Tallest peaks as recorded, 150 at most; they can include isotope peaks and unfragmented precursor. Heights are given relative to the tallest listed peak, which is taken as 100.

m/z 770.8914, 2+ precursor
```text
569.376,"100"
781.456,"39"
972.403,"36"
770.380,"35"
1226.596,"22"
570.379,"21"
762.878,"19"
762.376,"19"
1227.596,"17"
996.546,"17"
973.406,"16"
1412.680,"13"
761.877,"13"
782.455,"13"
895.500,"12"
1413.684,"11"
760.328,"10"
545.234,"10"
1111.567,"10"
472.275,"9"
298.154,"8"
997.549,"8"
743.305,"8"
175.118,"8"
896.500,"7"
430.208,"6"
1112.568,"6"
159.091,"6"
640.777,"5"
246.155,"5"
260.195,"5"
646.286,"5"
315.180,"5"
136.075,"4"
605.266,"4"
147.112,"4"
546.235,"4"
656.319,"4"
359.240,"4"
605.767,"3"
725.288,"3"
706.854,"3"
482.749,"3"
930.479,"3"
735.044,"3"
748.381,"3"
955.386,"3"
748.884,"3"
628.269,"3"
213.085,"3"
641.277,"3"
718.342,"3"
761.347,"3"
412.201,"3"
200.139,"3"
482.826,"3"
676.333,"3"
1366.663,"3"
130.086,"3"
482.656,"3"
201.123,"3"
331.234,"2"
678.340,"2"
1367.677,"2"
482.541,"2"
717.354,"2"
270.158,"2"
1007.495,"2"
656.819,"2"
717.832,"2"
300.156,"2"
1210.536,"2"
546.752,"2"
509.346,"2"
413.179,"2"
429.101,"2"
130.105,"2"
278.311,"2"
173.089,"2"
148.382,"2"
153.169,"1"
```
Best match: KWDDTNPDPLLAR
Confidence: 99%
Modified residues: none; Elemental formula: C68H105N19O22; Calculated mass: 1539.7682 Da; Intensity explained: 76%; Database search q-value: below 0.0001; Protein's organism: [Clostridium] asparagiforme; Precursor neutral mass: 1539.768 Da; Order not shown by the fragments: P7-D8, P9-L10
Peaks accounted for:
| m/z | ion |
|---|---|
| 175.118 | y1 |
| 246.155 | y2 |
| 359.240 | y3 |
| 569.376 | y5 |
| 781.456 | y7 |
| 895.500 | y8 |
| 996.546 | y9 |
| 1111.567 | y10 |
| 1226.596 | y11 |
| 1412.680 | y12 |
| 315.180 | b2 |
| 430.208 | b3 |
| 545.234 | b4 |
| 646.286 | b5 |
| 760.328 | b6 |
| 972.403 | b8 |
| 1366.663 | b12 |
| 298.154 | b2-NH3 |
| 412.201 | b3-H2O |
| 413.179 | b3-NH3 |
| 628.269 | b5-H2O |
| 743.305 | b6-NH3 |
| 955.386 | b8-NH3 |
| 761.877 | precursor-H2O^2+ |
| 762.376 | precursor-NH3^2+ |
| 213.085 | internal PD |
| 159.091 | immonium W |
| 546.235 | b4 iso1 |
| 570.379 | y5 iso1 |
| 762.878 | precursor-NH3^2+ iso1 |
| 782.455 | y7 iso1 |
| 896.500 | y8 iso1 |
| 973.406 | b8 iso1 |
| 997.549 | y9 iso1 |
| 1112.568 | y10 iso1 |
| 1227.596 | y11 iso1 |
| 1367.677 | b12 iso1 |
| 1413.684 | y12 iso1 |

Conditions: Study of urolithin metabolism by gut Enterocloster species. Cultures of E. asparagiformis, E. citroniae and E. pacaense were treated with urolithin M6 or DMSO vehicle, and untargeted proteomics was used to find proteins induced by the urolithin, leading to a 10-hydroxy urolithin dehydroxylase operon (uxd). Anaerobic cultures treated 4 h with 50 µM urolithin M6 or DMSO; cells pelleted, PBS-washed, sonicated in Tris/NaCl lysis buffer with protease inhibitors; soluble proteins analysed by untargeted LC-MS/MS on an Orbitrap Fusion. Recorded for this sample: material: cell lysate; treatment: vehicle (DMSO); time: 4 h. enzyme=trypsin. Analysis was carried out on Orbitrap Fusion.